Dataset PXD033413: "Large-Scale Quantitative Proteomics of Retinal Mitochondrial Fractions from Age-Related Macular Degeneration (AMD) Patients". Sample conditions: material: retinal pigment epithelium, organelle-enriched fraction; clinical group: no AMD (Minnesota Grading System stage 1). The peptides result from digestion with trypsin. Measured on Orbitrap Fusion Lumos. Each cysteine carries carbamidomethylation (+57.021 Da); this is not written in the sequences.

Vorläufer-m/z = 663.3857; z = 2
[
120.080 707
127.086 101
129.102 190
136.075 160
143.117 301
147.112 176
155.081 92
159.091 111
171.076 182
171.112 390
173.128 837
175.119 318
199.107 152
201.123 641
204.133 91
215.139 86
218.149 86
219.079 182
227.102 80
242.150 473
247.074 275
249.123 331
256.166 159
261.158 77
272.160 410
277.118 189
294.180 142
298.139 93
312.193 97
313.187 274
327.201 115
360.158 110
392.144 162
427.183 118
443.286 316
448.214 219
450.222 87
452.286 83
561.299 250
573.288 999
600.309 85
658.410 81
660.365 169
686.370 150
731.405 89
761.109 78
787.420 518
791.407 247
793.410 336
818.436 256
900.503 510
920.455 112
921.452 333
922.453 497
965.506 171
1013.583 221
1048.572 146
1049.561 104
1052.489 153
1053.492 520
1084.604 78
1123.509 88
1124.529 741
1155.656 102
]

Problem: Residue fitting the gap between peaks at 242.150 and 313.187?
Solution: Delta = 71.037; match: alanine (A) (residue mass 71.037).

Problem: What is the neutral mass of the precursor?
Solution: Neutral mass: 1324.757 Da; formula: (m/z − 1.00728) × 2.

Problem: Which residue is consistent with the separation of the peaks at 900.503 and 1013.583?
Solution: The spacing comes out at 113.080. That corresponds to leucine or isoleucine (L/I), residue mass 113.084.

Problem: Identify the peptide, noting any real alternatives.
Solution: AVAALLTIPEAEK, probability 98%

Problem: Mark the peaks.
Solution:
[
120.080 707 ?
127.086 101 ?
129.102 190 y1-H2O
136.075 160 ?
143.117 301 a2
147.112 176 y1
155.081 92 ?
159.091 111 ?
171.076 182 ?
171.112 390 b2
173.128 837 ?
175.119 318 ?
199.107 152 ?
201.123 641 ?
204.133 91 ?
215.139 86 ?
218.149 86 ?
219.079 182 ?
227.102 80 ?
242.150 473 b3
247.074 275 ?
249.123 331 ?
256.166 159 AAL internal
261.158 77 ?
272.160 410 ?
277.118 189 ?
294.180 142 TIP-H2O internal
298.139 93 PEA internal
312.193 97 TIP internal
313.187 274 b4
327.201 115 ?
360.158 110 ?
392.144 162 ?
427.183 118 PEAE internal
443.286 316 ?
448.214 219 ?
450.222 87 ?
452.286 83 ?
561.299 250 ?
573.288 999 y5
600.309 85 ?
658.410 81 ?
660.365 169 ?
686.370 150 y6
731.405 89 ?
761.109 78 ?
787.420 518 y7
791.407 247 ?
793.410 336 ?
818.436 256 ?
900.503 510 y8
920.455 112 ?
921.452 333 ?
922.453 497 ?
965.506 171 ?
1013.583 221 y9
1048.572 146 ?
1049.561 104 ?
1052.489 153 ?
1053.492 520 ?
1084.604 78 ?
1123.509 88 ?
1124.529 741 ?
1155.656 102 y11
]

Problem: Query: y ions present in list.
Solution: y1, y5, y6, y7, y8, y9 and y11.